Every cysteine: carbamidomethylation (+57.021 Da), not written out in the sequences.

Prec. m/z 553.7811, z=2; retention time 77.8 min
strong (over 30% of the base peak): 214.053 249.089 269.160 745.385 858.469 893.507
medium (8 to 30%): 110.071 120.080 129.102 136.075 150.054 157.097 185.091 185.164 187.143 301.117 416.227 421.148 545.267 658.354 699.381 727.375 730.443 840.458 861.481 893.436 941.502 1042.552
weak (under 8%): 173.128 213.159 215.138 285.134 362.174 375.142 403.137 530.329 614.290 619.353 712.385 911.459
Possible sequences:
1. TM[Oxidation]LSLEFHL (confident)
Modifications: oxidation on M2; Molecular formula: C50H79N11O15S; Mass error: -0.1 ppm; Explained intensity: 55%; Backbone bonds with an ion: 6 of 8; Precursor neutral mass: 1105.548 Da; Stretches of unproven order: T1-M2, H8-L9
Peak labels: H immonium (110.071), F immonium (120.080), b2-CH4SO (185.091), b2 (249.089), y2 (269.160), FH internal (285.134), b3 (362.174), y3 (416.227), y4 (545.267), y5 (658.354), y6-H2O (727.375), y6 (745.385), y7-H2O (840.458), y7 (858.469), b8-CH4SO (911.459), y8-CH4SO (941.502)

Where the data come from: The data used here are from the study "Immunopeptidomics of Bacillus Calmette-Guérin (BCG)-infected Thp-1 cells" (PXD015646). Conditions of this sample: organism: Homo sapiens infected with Mycobacterium bovis BCG; strain: THP-1; material: macrophage-like cells (PMA-differentiated); treatment: infection with BCG-GFP; extract: HLA class I-bound peptides (W6/32 immunoprecipitation); fraction: pooled even HPLC fractions. No enzymatic digestion preceded the measurement of these peptides. The peptides were measured on Orbitrap Fusion Lumos.